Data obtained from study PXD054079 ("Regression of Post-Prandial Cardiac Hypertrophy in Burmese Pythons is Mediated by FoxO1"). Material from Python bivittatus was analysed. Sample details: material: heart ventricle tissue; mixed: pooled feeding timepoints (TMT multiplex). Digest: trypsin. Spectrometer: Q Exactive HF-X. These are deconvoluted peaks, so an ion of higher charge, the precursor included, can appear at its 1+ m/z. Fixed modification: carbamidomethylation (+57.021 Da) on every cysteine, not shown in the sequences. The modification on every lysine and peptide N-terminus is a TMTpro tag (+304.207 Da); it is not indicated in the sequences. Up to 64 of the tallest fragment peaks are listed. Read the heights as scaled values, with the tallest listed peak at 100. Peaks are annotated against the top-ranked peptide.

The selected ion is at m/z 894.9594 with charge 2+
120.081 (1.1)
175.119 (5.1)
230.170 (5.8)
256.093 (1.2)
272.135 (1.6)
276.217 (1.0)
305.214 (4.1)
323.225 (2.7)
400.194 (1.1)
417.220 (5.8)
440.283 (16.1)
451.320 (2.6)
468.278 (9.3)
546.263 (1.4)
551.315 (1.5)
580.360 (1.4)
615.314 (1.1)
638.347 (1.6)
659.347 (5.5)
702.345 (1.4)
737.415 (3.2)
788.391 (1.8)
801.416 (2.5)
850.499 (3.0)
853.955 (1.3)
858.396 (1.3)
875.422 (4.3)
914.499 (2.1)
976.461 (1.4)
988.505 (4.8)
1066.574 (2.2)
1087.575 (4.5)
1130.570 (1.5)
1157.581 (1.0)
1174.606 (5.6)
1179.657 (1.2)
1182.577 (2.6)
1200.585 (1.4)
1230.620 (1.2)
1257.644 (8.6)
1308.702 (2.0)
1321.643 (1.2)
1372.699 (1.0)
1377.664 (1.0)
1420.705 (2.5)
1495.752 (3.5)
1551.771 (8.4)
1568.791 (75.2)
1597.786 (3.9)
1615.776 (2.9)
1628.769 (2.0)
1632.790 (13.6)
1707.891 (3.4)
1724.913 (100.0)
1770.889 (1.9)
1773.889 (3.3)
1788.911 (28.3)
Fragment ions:
175.12	y1 +R
417.22	y3 +QN
546.26	y4 +E
659.35	y5 +L
788.39	y6 +E
875.42	y7 +S
988.51	y8 +I
1087.58	y9 +V
1174.61	y10 +S
1321.64	y11 +M[+15.9949]
468.28	b1 +Y
615.31	b2 +M[+15.9949]
702.35	b3 +S
801.42	b4 +V
914.50	b5 +I
1130.57	b7 +SE
1372.70	b9 +LE
272.14	y2-NH3
400.19	y3-NH3
858.40	y7-NH3
1157.58	y10-NH3
1257.64	y11-CH4SO
551.32	b2-CH4SO
638.35	b3-CH4SO
737.42	b4-CH4SO
850.50	b5-CH4SO
1066.57	b7-CH4SO
1179.66	b8-CH4SO
1308.70	b9-CH4SO
1597.79	b11-NH3
440.28	a1
1788.91	precursor
305.21	cleaved tag
Possible identities:
* YM[+15.9949]SVISELEQNR	99%
Chemical formula: C70[13C]7H126N18[15N]2O26S
Matched intensity: 37%
Bond coverage: 10 of 11
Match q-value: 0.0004